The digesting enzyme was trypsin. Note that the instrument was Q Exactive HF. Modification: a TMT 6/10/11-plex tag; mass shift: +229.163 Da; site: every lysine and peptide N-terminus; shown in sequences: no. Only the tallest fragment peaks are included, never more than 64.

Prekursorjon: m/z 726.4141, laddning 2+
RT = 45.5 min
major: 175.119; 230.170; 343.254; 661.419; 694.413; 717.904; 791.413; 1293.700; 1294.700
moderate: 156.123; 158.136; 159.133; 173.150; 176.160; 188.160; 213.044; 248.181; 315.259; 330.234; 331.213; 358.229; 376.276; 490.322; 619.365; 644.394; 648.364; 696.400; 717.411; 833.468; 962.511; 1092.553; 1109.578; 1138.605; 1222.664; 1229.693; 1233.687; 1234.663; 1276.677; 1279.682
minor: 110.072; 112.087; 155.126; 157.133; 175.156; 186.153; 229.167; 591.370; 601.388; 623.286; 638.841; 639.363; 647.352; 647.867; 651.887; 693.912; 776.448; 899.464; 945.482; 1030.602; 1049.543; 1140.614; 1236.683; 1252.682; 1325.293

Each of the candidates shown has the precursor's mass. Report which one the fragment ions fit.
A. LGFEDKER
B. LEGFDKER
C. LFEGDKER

LFEGDKER, option C. For the b and y ions, the match counts are 7 for A, 7 for B and 11 for C.

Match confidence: 99%
Fragment ions: imm R-NH3 at 112.087; y1 at 175.119; cleaved tag at 230.170; a1 at 315.259; b1 at 343.254; b2 at 490.322; a3 at 591.370; b3 at 619.365; b7(2+) at 639.363; y3-NH3 at 644.394; y3 at 661.419; parent-H2O(2+) at 717.411; parent-NH3(2+) at 717.904; y4 at 776.448; b5 at 791.413; y5 at 833.468; y6-NH3 at 945.482; y6 at 962.511; y7-NH3 at 1092.553; y7 at 1109.578